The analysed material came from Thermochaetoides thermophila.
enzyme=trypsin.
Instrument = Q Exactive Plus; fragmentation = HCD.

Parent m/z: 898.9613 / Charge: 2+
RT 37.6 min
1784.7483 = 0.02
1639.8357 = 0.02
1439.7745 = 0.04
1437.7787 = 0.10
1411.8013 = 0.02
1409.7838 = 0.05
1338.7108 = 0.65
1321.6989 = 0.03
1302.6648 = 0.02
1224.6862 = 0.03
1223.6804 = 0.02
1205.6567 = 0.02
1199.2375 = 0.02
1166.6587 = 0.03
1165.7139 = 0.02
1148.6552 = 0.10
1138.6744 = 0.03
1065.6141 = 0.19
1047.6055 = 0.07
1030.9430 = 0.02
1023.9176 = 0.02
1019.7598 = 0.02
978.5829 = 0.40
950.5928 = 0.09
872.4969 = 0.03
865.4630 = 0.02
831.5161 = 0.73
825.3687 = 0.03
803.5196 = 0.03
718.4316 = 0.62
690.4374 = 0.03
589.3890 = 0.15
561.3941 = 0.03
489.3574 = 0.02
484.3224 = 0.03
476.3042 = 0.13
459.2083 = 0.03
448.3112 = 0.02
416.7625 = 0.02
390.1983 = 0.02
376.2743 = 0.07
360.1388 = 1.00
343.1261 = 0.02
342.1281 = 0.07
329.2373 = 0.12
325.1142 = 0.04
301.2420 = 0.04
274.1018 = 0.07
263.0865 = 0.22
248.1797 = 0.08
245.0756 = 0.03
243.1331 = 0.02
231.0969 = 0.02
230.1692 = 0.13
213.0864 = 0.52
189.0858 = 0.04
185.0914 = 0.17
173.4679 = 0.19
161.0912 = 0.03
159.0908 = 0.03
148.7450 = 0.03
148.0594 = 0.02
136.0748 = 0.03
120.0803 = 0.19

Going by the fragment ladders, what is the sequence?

The precursor appears at m/z 898.9613 with charge 2+; its neutral mass is 1795.908 Da.

Here is the y series, read from the C-terminus and starting from water plus a proton (19.018):
y1 148.0594: +129.0416 = E
y2 263.0865: +115.0271 = D
y3 360.1388: +97.0523 = P
y4 459.2083: +99.0695 = V
What is left from the last y ion to MH+: 1337.71 = a gap of unknown composition

The b series goes from the N-terminus, and its starting value is a proton (1.007):
b1 329.2373: +328.2300 = V with the terminal +229.16
b2 476.3042: +147.0669 = F
b3 589.3890: +113.0848 = L/I
b4 718.4316: +129.0426 = E
b5 831.5161: +113.0845 = L/I
b6 978.5829: +147.0668 = F
b7 1065.6141: +87.0312 = S
b8 1166.6587: +101.0446 = T
b9 1223.6804: +57.0217 = G
b10 1338.7108: +115.0304 = D
b11 1437.7787: +99.0679 = V
Final b -> MH+ less water: 341.13 = a gap of unknown composition

The matching peptide is [+229.1629]-VFLELFSTGDVPDE; 1795.908 Da is its calculated mass. The masses do not tell L from I, so that choice is not read from the ladders.

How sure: 99%
Identified fragments: [(120.0803, "imm. F"), (148.0594, "y1"), (161.0912, "internal-ST-CO"), (185.0914, "internal-PD-CO"), (189.0858, "internal-ST"), (213.0864, "internal-PD"), (230.1692, "intact tag"), (243.1331, "internal-LE"), (245.0756, "y2-H2O"), (263.0865, "y2"), (274.1018, "internal-TGD"), (301.2420, "a1"), (329.2373, "b1"), (342.1281, "y3-H2O"), (360.1388, "y3"), (390.1983, "internal-FLE"), (448.3112, "a2"), (459.2083, "y4"), (476.3042, "b2"), (561.3941, "a3"), (589.3890, "b3"), (690.4374, "a4"), (718.4316, "b4"), (803.5196, "a5"), (831.5161, "b5"), (950.5928, "a6"), (978.5829, "b6"), (1047.6055, "b7-H2O"), (1065.6141, "b7"), (1138.6744, "a8"), (1148.6552, "b8-H2O"), (1166.6587, "b8"), (1223.6804, "b9"), (1224.6862, "b9 isotope"), (1338.7108, "b10"), (1409.7838, "a11"), (1437.7787, "b11")]